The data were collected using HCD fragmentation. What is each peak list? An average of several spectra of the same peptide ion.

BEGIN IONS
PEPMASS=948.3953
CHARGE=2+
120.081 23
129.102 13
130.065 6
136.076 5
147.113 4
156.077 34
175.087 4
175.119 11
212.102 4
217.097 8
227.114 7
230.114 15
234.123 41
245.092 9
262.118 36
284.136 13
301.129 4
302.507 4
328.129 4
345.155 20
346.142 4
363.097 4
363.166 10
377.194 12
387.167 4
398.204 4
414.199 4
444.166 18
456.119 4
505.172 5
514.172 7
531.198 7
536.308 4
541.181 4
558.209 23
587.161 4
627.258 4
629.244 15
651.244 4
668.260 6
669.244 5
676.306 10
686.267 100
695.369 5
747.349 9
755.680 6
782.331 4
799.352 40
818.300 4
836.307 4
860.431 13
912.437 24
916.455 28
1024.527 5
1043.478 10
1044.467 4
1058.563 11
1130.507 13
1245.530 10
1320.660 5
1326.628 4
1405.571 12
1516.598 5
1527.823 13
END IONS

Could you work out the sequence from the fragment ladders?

The precursor at m/z 948.3953 with charge 2+ has a neutral mass of 1894.776 Da.

In the y series, reading runs from the C-terminus and begins at water plus a proton (19.018):
y1 156.077: +137.059 = H
y2 227.114: +71.037 = A
y3 284.136: +57.022 = G
y 444.166: +160.030 = a gap, perhaps C + G
y 558.209: +114.043 = N
y 629.244: +71.035 = A
y 686.267: +57.023 = G
y 799.352: +113.085 = L/I
y 912.437: +113.085 = L/I
y 1043.478: +131.041 = M
y 1130.507: +87.029 = S
y 1245.530: +115.023 = D
y 1405.571: +160.041 = a gap, perhaps C + G
Beyond the last y ion, up to the whole peptide (MH+): 490.21 = unidentified residues

b series, reading in from the N-terminus, initial value a proton (1.007):
b2 262.118: +261.111 = a gap, perhaps F + N
b3 363.166: +101.048 = T

Between the cleavages of b 363.166 and y 1405.571, by the precursor mass: 128.05 = Q

Together the steps give (261.111 Da)TQ(160.041 Da)DSMLLGAN(160.030 Da)GAH, with each open stretch written as its mass. Read L as L or I.

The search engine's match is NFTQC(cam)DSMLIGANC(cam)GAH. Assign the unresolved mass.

261.111 = NF (calculated 261.111)
160.041 = C(cam) (calculated 160.031)
160.030 = C(cam) (calculated 160.031)
Peptide mass: 1894.776 Da (calculated).

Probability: 0.99
Labelled peaks: {"156.08": "y1", "227.11": "y2", "284.14": "y3", "444.17": "y4", "558.21": "y5", "629.24": "y6", "686.27": "y7", "799.35": "y8", "912.44": "y9", "1043.48": "y10", "1130.51": "y11", "1245.53": "y12", "1405.57": "y13", "262.12": "b2", "363.17": "b3", "541.18": "y5-NH3", "669.24": "y7-NH3", "782.33": "y8-NH3", "1516.60": "y14-NH3", "245.09": "b2-NH3", "345.16": "b3-H2O", "346.14": "b3-NH3", "234.12": "a2", "212.10": "internal-TQ-H2O", "230.11": "internal-TQ", "363.10": "internal-C(cam)DS", "505.17": "internal-TQC(cam)D", "120.08": "imm F", "1044.47": "y10 M+1"}